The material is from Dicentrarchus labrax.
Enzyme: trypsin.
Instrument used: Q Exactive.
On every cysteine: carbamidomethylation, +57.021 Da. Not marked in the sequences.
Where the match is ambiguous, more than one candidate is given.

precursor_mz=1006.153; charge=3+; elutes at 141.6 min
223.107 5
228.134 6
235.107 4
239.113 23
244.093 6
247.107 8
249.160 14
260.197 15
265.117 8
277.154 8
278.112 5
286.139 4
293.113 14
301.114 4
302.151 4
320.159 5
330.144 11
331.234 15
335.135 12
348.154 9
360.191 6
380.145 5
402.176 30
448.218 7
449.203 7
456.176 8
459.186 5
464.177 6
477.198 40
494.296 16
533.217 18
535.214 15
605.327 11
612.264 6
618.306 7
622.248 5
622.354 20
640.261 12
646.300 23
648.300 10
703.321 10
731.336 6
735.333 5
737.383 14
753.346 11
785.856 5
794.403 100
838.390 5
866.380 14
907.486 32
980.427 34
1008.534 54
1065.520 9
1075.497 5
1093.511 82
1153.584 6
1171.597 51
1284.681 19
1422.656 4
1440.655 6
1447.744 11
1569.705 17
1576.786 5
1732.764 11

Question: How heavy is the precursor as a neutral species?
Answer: Multiplying (m/z − 1.00728) by 3 gives a neutral mass of 3015.437 Da.

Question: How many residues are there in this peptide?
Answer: Residue count: 25.

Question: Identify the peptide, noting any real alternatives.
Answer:
1. THYMIGYNLPSYEYLYTLGDQYALK (very strong, 99%)

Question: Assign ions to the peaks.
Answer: 228.134 -> internal NL | 235.107 -> internal YA | 239.113 -> b2 | 244.093 -> internal DQ | 247.107 -> internal YT-H2O | 249.160 -> internal YL-CO | 260.197 -> y2 | 265.117 -> internal YT | 277.154 -> internal YL | 278.112 -> internal YN | 286.139 -> internal LGD | 293.113 -> internal YE | 301.114 -> internal GDQ | 302.151 -> internal MIG | 330.144 -> internal PSY-H2O | 331.234 -> y3 | 335.135 -> internal GYN | 348.154 -> internal PSY | 360.191 -> y6-H2O++ | 380.145 -> internal SYE | 402.176 -> b3 | 448.218 -> internal IGYN | 456.176 -> internal YEY | 464.177 -> internal GDQY | 477.198 -> internal PSYE | 494.296 -> y4 | 533.217 -> b4 | 605.327 -> y5-NH3 | 618.306 -> a5 | 622.354 -> y5 | 640.261 -> internal PSYEY | 646.300 -> b5 | 703.321 -> b6 | 737.383 -> y6 | 753.346 -> internal PSYEYL | 794.403 -> y7 | 838.390 -> a7 | 866.380 -> b7 | 907.486 -> y8 | 980.427 -> b8 | 1008.534 -> y9 | 1065.520 -> a9 | 1075.497 -> b9-H2O | 1093.511 -> b9 | 1153.584 -> y10-H2O | 1171.597 -> y10 | 1284.681 -> y11 | 1422.656 -> b12-H2O | 1440.655 -> b12 | 1447.744 -> y12 | 1569.705 -> b13 | 1576.786 -> y13 | 1732.764 -> b14

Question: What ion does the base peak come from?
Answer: It is y7 at m/z 794.403: the last 7 residues (GDQYALK), charge 1+.